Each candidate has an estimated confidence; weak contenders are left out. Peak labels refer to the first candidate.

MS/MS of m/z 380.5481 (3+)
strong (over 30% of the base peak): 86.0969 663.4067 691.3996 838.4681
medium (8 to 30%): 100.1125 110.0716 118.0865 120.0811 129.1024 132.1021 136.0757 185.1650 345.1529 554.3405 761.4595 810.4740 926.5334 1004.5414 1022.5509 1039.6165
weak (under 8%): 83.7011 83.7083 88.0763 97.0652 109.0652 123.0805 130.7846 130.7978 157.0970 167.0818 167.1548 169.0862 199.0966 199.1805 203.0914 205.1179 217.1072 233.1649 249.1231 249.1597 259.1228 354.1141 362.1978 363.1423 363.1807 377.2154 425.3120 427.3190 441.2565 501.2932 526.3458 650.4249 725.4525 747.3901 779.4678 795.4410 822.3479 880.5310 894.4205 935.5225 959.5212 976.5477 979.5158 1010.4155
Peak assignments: 86.0969 = imm. L/I | 110.0716 = imm. H | 118.0865 = y1 | 120.0811 = b2-NH3^2 | 205.1179 = y2 | 441.2565 = b4 | 526.3458 = a5 | 554.3405 = b5 | 663.4067 = a6 | 691.3996 = b6 | 810.4740 = a7 | 838.4681 = b7 | 935.5225 = b8 | 1004.5414 = b9-H2O | 1022.5509 = b9
Suggested sequence: RVANLHFPSV 99%
Modified residues: none
Elemental formula: C52H82N16O13
Theoretical neutral mass: 1138.6247 Da
Precursor error: -2.0 ppm
Intensity explained: 62%
Bond coverage: 6 of 9
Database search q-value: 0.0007
Source protein: Sterile alpha motif domain-containing protein 9 (SAMD9, Q5K651)
Position in protein: 459-468
Measured neutral mass: 1138.622 Da
Stretches of unproven order: R1-N4

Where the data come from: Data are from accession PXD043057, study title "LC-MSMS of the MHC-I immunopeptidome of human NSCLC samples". Material from Homo sapiens was analysed. Digestion enzyme: none used. Instrument used: orbitrap.